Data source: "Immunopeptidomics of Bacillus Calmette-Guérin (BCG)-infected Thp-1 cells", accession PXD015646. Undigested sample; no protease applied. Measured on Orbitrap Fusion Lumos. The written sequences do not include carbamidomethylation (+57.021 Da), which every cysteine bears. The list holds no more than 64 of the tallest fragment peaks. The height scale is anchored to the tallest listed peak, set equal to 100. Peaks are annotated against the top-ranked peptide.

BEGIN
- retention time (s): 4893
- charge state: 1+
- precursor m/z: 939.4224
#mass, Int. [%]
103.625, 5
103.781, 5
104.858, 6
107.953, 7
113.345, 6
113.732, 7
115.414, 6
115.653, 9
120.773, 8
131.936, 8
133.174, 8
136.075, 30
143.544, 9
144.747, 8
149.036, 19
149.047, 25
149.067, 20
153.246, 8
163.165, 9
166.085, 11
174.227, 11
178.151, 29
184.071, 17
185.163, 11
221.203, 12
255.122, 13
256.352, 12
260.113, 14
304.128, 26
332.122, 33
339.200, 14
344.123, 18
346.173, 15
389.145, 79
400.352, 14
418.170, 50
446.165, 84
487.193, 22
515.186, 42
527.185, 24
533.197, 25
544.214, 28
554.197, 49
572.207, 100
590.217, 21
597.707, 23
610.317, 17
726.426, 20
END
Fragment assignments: 136.075 Y immonium; 166.085 y(1); 304.128 a(3); 332.122 b(3); 389.145 b(4); 418.170 a(5); 446.165 b(5); 515.186 b(6)-H2O; 533.197 b(6); 572.207 b(7)-H2O; 590.217 b(7)
Hits:
1. [Gln->pyro-Glu]-QGYGGSGLAF - 0.99
Modifications: cyclisation to pyroglutamate on the N-terminus; Chemical formula: C43H58N10O14; Calculated mass: 938.4134 Da; Explained intensity: 48%; Cleavages seen: 6 of 9; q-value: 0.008; From protein: Homeobox protein OTX1 (OTX1, P32242); Location: 302-311; Precursor neutral mass: 938.415 Da; Order not shown by the fragments: Q1-Y3, L8-A9